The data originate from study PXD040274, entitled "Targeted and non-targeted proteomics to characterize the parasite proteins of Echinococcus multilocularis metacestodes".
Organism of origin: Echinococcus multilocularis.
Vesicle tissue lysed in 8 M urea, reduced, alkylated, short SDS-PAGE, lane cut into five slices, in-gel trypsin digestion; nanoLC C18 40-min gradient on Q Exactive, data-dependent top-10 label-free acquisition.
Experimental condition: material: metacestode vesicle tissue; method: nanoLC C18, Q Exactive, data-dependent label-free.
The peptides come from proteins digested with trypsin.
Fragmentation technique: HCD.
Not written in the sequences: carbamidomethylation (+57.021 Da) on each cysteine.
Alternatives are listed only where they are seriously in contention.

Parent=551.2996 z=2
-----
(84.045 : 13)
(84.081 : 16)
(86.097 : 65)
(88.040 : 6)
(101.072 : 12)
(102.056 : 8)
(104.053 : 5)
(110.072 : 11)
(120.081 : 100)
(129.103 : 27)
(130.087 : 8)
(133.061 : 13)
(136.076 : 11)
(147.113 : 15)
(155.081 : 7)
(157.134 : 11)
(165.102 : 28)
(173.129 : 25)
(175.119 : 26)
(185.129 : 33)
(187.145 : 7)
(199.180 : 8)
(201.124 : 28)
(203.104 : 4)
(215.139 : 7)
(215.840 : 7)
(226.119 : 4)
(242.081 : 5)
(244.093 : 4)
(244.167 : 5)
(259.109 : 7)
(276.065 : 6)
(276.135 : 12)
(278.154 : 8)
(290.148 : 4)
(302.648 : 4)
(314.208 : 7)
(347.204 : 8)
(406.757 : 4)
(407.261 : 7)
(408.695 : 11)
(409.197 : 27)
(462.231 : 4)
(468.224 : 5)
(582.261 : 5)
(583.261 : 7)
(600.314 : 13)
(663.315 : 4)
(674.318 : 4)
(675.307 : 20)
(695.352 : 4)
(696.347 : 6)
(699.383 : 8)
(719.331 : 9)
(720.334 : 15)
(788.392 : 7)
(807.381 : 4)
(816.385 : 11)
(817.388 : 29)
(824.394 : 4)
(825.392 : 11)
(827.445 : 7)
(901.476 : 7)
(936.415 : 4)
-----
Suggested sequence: TVLIGAAGEN(+0.98)R
Confidence: 98%
Other possibilities: nothing close
Calculated mass: 1100.5826 Da | Precursor error: +1.9 ppm | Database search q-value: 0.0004 | From protein: Expressed conserved protein (EmuJ_000088000, A0A087VXW8)
Annotation: Imm-L/I at 86.097; b2 at 201.124; y1 at 175.119; a2 at 173.129; y7 at 675.307; Imm-E-H2O at 84.045; Imm-E at 102.056; b3 at 314.208; y9 at 901.476; y8 at 788.392; y2 at 290.148